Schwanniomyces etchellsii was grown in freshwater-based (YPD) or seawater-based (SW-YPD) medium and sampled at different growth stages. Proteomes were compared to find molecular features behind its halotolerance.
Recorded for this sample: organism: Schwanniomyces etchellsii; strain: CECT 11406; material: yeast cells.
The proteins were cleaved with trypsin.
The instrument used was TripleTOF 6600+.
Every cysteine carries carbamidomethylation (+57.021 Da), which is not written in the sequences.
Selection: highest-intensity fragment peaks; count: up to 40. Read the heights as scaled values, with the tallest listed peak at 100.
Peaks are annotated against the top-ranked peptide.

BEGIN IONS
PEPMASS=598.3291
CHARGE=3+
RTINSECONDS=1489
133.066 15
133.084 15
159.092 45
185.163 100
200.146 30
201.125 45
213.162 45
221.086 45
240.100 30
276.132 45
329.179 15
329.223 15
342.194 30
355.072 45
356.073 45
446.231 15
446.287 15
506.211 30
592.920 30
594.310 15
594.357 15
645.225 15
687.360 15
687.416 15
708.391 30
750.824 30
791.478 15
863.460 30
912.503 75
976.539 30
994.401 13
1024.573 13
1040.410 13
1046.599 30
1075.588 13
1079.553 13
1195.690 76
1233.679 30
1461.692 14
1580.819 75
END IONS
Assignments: a2+ = 185.163, b2+ = 213.162, y6-H2O++ = 329.179, y8+ = 863.460, y9+ = 976.539, y10+ = 1075.588, y12+ = 1233.679, y15+ = 1580.819
Hits:
- VLSIM[+15.9949]SAVLSTGLDDKK (0.90)
Chemical formula: C77H137N19O27S
Calculated monoisotopic mass: 1791.9652 Da
Cleavages seen: 5 of 16
Measured neutral mass: 1791.965 Da
Order not fixed by the main ion series: V1-L2, S3-M5, S6-A7, S10-K17